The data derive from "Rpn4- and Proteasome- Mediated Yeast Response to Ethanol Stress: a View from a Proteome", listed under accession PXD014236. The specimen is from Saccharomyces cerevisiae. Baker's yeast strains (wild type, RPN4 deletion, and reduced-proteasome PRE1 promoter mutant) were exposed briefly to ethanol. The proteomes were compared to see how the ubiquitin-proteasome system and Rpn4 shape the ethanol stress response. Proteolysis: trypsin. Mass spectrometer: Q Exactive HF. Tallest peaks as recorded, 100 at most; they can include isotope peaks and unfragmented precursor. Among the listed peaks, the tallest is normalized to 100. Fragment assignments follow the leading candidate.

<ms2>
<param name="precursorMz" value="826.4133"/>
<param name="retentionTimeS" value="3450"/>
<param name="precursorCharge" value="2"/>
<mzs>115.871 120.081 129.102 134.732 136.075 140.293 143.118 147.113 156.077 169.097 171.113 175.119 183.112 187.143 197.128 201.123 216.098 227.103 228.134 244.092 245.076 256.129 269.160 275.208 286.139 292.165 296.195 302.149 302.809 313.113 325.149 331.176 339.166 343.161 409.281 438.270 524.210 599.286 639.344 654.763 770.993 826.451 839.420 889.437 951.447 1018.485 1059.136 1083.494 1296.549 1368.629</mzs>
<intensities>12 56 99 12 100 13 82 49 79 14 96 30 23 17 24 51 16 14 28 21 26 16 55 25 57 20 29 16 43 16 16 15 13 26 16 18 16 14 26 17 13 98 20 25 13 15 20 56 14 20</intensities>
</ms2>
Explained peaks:
136.075	imm. Y
129.102	y1-H2O
171.113	b2
143.118	a2
286.139	internal LGD
1083.494	y9
147.113	y1
228.134	internal GLG
343.161	internal GLGD
639.344	y5
275.208	y2
839.420	y7
1368.629	y12
438.270	y3
951.447	y8-NH3
Best hit: LGLGDLDEAESNYKK
Est. probability: 0.99
Molecular formula: C71H114N18O27
Explained intensity: 44%
Cleavages seen: 8 of 14
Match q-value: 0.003
Organism: Saccharomyces cerevisiae
Neutral mass: 1650.812 Da
Peptide ends: one end was not made by the enzyme